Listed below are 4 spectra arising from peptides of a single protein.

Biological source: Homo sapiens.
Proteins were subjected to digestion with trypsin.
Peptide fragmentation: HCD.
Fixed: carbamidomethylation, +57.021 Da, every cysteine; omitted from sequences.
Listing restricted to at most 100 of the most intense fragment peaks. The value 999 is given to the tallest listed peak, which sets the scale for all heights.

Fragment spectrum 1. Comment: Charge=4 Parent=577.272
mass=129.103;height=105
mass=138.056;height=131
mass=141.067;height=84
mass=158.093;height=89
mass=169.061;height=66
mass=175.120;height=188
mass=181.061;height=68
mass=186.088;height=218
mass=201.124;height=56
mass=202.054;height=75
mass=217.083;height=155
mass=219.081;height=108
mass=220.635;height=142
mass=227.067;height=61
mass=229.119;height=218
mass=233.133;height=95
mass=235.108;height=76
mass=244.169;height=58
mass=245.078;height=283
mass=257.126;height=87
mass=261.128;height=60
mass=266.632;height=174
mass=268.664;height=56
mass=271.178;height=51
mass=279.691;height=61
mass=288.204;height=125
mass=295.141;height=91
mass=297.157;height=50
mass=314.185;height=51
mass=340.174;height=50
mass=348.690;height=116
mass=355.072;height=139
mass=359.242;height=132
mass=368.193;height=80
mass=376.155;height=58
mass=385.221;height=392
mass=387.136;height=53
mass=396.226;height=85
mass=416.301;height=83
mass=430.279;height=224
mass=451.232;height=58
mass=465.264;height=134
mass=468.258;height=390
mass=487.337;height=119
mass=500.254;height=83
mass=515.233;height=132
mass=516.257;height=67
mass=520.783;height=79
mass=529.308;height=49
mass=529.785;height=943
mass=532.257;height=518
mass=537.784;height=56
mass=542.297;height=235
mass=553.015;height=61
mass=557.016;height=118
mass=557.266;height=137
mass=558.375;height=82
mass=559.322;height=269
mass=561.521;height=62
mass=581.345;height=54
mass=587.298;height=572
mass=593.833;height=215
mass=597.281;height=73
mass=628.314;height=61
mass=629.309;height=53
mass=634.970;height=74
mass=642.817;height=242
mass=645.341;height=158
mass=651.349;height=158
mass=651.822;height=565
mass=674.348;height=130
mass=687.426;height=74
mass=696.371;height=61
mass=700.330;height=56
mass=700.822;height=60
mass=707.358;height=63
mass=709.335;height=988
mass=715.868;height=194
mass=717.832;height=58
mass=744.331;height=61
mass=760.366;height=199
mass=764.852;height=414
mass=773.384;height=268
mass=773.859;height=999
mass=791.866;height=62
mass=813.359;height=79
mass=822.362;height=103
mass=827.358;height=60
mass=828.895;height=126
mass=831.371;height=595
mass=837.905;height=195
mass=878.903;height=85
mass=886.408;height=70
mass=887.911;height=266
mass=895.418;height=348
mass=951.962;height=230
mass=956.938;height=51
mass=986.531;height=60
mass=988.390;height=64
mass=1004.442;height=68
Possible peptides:
1) KANAM(+15.99)LDEDEDERVDEAALR - 99%
Ion assignments: 158.093 y1-NH3, 175.120 y1, 186.088 internal AN, 201.124 internal LD-CO, 217.083 internal DE-CO, 219.081 internal AM(+15.99), 227.067 internal DE-H2O, 229.119 internal LD, 233.133 internal M(+15.99)L-CO, 245.078 internal DE, 257.126 internal ANA, 261.128 internal M(+15.99)L, 266.632 b5^2+, 271.178 y2-NH3, 288.204 y2, 297.157 b3-NH3, 314.185 b3, 359.242 y3, 368.193 b4-NH3, 376.155 internal M(+15.99)LD, 385.221 b4, 430.279 y4, 465.264 y8^2+, 468.258 b5-CH4SO, 515.233 b5-NH3, 520.783 y9-H2O^2+, 529.785 y9^2+, 532.257 b5, 542.297 y5-NH3, 559.322 y5, 581.345 b6-CH4SO, 587.298 y10^2+, 628.314 b6-NH3, 642.817 y11-H2O^2+, 645.341 b6, 651.822 y11^2+, 674.348 y6, 696.371 b7-CH4SO, 700.330 y12-H2O^2+, 700.822 y12-NH3^2+, 709.335 y12^2+, 760.366 b7, 764.852 y13-H2O^2+, 773.859 y13^2+, 822.362 y14-H2O^2+, 831.371 y14^2+, 878.903 y15-H2O^2+, 887.911 y15^2+, 1004.442 b9

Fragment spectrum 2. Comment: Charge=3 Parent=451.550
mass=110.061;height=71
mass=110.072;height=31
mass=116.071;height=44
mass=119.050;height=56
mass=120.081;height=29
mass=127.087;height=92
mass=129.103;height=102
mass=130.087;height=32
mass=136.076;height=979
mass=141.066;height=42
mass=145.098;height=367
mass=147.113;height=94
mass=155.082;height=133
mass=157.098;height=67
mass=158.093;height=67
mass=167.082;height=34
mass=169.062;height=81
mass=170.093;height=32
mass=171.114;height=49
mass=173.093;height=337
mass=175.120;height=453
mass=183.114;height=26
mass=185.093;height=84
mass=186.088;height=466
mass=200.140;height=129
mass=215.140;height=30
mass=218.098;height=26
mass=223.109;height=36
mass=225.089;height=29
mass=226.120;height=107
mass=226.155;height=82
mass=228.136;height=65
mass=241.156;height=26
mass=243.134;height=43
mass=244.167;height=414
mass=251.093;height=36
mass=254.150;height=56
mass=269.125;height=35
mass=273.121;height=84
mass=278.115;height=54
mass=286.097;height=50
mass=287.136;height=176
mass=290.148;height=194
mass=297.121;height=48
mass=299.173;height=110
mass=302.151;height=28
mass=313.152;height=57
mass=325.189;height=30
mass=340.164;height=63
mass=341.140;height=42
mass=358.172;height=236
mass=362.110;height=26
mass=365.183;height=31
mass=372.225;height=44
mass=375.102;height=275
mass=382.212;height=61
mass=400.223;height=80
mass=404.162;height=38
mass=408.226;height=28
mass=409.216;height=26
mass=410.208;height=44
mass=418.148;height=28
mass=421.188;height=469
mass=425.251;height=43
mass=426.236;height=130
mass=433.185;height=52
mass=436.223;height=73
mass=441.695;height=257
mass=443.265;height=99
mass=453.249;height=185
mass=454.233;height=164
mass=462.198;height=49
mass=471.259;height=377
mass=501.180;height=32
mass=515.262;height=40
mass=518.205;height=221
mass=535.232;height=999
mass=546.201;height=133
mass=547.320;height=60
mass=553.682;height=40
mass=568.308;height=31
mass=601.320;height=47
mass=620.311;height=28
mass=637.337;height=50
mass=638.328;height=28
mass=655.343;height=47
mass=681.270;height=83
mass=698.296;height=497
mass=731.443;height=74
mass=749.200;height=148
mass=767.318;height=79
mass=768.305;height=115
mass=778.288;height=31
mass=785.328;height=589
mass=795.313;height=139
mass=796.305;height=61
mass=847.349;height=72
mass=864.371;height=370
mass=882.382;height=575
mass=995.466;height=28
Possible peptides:
1) ATANLPSYNMDR - 99%
Ion assignments: 136.076 imm(Y), 145.098 a2, 155.082 b2-H2O, 157.098 internal PS-CO, 158.093 y1-NH3, 167.082 internal PS-H2O, 173.093 b2, 175.120 y1, 185.093 internal PS, 186.088 internal AN, 200.140 internal NL-CO, 226.120 b3-H2O, 228.136 internal NL, 269.125 internal TAN-H2O, 273.121 y2-NH3, 278.115 internal YN, 287.136 internal TAN, 290.148 y2, 299.173 internal ANL, 325.189 internal NLP, 340.164 b4-H2O, 341.140 y5-NH3^2+, 358.172 b4, 400.223 internal TANL, 404.162 y3-NH3, 421.188 y3, 433.185 y7-NH3^2+, 441.695 y7^2+, 443.265 a5, 453.249 b5-H2O, 454.233 b5-NH3, 462.198 internal PSYN, 471.259 b5, 518.205 y4-NH3, 535.232 y4, 568.308 b6, 637.337 b7-H2O, 655.343 b7, 681.270 y5-NH3, 698.296 y5, 767.318 y6-H2O, 768.305 y6-NH3, 785.328 y6, 864.371 y7-H2O, 882.382 y7, 995.466 y8

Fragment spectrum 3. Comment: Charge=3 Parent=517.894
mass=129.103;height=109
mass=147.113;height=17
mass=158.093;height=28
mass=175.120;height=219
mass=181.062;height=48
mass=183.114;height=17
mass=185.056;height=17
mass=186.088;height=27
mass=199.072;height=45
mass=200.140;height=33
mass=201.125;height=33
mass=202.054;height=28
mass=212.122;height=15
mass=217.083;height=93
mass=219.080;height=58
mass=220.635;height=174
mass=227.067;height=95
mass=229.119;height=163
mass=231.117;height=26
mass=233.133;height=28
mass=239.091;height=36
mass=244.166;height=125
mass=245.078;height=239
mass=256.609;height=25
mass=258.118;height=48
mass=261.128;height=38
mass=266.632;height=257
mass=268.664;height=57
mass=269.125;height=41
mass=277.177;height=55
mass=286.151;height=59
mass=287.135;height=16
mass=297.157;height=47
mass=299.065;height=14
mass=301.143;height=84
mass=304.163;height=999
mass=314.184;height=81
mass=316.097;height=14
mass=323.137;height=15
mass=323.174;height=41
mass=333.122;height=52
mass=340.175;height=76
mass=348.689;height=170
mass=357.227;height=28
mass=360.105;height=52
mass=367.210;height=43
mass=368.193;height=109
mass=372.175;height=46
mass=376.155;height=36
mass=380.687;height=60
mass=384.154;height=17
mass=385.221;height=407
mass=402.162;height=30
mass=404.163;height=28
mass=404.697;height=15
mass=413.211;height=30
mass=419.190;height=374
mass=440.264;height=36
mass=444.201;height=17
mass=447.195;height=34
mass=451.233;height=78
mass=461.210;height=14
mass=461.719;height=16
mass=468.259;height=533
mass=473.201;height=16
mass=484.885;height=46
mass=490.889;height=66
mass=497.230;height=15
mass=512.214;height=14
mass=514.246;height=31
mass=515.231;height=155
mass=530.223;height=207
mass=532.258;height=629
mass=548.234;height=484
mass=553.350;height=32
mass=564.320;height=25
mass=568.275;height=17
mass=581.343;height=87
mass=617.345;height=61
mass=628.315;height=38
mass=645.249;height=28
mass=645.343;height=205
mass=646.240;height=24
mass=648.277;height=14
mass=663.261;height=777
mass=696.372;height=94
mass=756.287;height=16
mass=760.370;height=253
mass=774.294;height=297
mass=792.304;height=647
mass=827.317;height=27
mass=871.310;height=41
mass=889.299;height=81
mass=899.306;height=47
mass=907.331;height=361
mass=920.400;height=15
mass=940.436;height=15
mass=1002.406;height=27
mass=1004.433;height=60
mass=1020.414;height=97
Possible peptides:
1) KANAM(+15.99)LDEDEDER - 99%
Ion assignments: 158.093 y1-NH3, 175.120 y1, 183.114 b2-NH3, 186.088 internal AN, 200.140 b2, 201.125 internal LD-CO, 217.083 internal DE-CO, 219.080 internal AM(+15.99), 227.067 internal DE-H2O, 229.119 internal LD, 233.133 internal M(+15.99)L-CO, 245.078 internal DE, 258.118 b5-NH3^2+, 261.128 internal M(+15.99)L, 266.632 b5^2+, 286.151 y2-H2O, 287.135 y2-NH3, 297.157 b3-NH3, 304.163 y2, 314.184 b3, 323.174 b6^2+, 333.122 internal NAM(+15.99), 357.227 a4, 360.105 internal DED, 367.210 b4-H2O, 368.193 b4-NH3, 372.175 b7-NH3^2+, 376.155 internal M(+15.99)LD, 380.687 b7^2+, 385.221 b4, 402.162 y3-NH3, 404.163 internal ANAM(+15.99), 419.190 y3, 447.195 internal AM(+15.99)LD, 468.259 b5-CH4SO, 512.214 p-NH3^3+, 514.246 b5-H2O, 515.231 b5-NH3, 530.223 y4-H2O, 532.258 b5, 548.234 y4, 581.343 b6-CH4SO, 617.345 a6, 628.315 b6-NH3, 645.249 y5-H2O, 645.343 b6, 646.240 y5-NH3, 663.261 y5, 696.372 b7-CH4SO, 760.370 b7, 774.294 y6-H2O, 792.304 y6, 907.331 y7, 940.436 b9-CH4SO, 1002.406 y8-H2O, 1004.433 b9, 1020.414 y8

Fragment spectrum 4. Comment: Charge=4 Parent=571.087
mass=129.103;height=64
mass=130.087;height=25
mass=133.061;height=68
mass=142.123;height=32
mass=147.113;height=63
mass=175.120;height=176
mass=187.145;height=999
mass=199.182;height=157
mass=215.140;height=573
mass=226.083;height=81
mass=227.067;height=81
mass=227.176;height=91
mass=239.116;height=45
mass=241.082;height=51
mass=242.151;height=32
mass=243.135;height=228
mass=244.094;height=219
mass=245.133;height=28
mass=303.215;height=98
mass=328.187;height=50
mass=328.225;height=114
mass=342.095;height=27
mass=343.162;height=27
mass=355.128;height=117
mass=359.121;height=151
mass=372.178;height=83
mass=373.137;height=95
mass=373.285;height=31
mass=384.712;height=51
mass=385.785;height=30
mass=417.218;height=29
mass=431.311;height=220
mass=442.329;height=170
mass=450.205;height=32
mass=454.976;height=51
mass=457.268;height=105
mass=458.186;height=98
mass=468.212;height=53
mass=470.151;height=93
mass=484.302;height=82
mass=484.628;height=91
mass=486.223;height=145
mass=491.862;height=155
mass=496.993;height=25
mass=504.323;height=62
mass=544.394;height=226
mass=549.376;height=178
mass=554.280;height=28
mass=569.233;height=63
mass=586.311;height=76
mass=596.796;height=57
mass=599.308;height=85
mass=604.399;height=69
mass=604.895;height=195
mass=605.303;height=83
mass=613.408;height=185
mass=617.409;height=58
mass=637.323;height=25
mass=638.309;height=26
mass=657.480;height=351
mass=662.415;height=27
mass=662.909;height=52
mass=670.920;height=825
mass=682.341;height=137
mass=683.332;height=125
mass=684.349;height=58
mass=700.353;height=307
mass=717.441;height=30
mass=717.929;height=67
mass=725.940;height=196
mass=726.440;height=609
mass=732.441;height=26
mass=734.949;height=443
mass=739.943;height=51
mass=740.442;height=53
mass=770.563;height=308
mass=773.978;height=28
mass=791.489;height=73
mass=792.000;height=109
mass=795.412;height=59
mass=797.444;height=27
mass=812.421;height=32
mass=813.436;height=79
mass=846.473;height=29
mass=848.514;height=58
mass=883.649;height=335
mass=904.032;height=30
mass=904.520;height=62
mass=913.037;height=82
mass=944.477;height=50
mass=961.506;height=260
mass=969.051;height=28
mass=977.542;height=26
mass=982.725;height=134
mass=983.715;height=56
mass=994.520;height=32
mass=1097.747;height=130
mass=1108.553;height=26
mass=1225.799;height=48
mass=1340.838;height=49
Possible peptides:
1) TILEENIQDQDVLLLIKKR - 99%
Ion assignments: 175.120 y1, 187.145 a2, 199.182 internal IL-CO, 215.140 b2, 226.083 internal EN-H2O, 227.176 internal IL, 242.151 internal IQ, 243.135 internal LE, 244.094 internal EN, 303.215 y2, 328.187 internal DVL, 328.225 b3, 343.162 internal QDV, 355.128 internal EEN-H2O, 359.121 internal DQD, 372.178 internal LEE, 373.137 internal EEN, 385.785 y6^2+, 431.311 y3, 442.329 y7^2+, 457.268 b4, 486.223 internal LEEN, 491.862 y8^2+, 544.394 y4, 549.376 y9^2+, 586.311 b5, 604.399 y10-H2O^2+, 604.895 y10-NH3^2+, 613.408 y10^2+, 657.480 y5, 670.920 y11^2+, 682.341 b6-H2O, 683.332 b6-NH3, 700.353 b6, 725.940 y12-H2O^2+, 726.440 y12-NH3^2+, 734.949 y12^2+, 770.563 y6, 791.489 y13^2+, 813.436 b7, 848.514 y14^2+, 883.649 y7, 904.032 y15-H2O^2+, 904.520 y15-NH3^2+, 913.037 y15^2+, 969.051 y16-NH3^2+, 982.725 y8, 1097.747 y9, 1225.799 y10, 1340.838 y11

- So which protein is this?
  Ubiquitin-associated domain-containing protein 1 (UBAC1, Q9BSL1).

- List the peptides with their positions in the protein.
  TILEENIQDQDVLLLIKKR (77-95), ATANLPSYNMDR (127-138), KANAMLDEDEDER (179-191), KANAMLDEDEDERVDEAALR (179-198).

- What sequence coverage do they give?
  covered=51; length=405 residues; coverage=13%